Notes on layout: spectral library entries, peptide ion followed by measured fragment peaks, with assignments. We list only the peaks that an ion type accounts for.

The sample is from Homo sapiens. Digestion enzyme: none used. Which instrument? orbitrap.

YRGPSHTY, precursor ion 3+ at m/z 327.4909
136.076   100 "imm Y"
182.082   14 "y1+"
303.146   31 "b2-NH3+"
320.172   16 "b2+"
349.199   15 "a3+"
360.168   7 "b3-NH3+"
377.194   28 "b3+"
398.216   10 "internal RGPS"
402.179   6 "y3-H2O+"
489.208   9 "y4-H2O+"
507.221   6 "y4+"
533.284   8 "a5+"
561.279   15 "b5+"
799.385   20 "b7+"
Match confidence: 99%

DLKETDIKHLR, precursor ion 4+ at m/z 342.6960
175.119   29 "y1+"
201.124   42 "a2+"
251.151   4 "internal HL"
271.177   3 "y2-NH3+"
288.203   21 "y2+"
408.235   6 "y3-NH3+"
425.263   100 "y3+"
486.257   2 "b4+"
536.332   11 "y4-NH3+"
553.358   55 "y4+"
569.292   3 "b5-H2O+"
666.443   57 "y5+"
781.470   16 "y6+"
882.520   14 "y7+"
993.546   12 "y8-H2O+"
1011.559   6 "y8+"
Match confidence: 99%

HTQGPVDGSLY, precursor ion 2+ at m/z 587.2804
136.076   63 "imm Y"
173.056   4 "internal DG"
173.129   10 "internal SL-CO"
182.082   52 "y1+"
201.124   3 "internal SL"
239.114   19 "b2+"
242.078   18 "internal DGS-H2O"
260.088   7 "internal DGS"
295.166   17 "y2+"
310.662   7 "b6++"
312.156   7 "internal PVD"
349.163   5 "b3-H2O+"
367.174   12 "b3+"
369.178   8 "internal GPVD"
406.185   4 "b4-H2O+"
424.195   43 "b4+"
521.248   26 "b5+"
592.320   15 "a6+"
602.306   14 "b6-H2O+"
620.317   41 "b6+"
717.332   9 "b7-H2O+"
735.343   23 "b7+"
764.369   4 "a8+"
774.353   10 "b8-H2O+"
792.366   24 "b8+"
851.403   12 "a9+"
861.387   100 "b9-H2O+"
879.397   43 "b9+"
964.488   10 "a10+"
974.471   6 "b10-H2O+"
992.488   4 "b10+"
Match confidence: 99%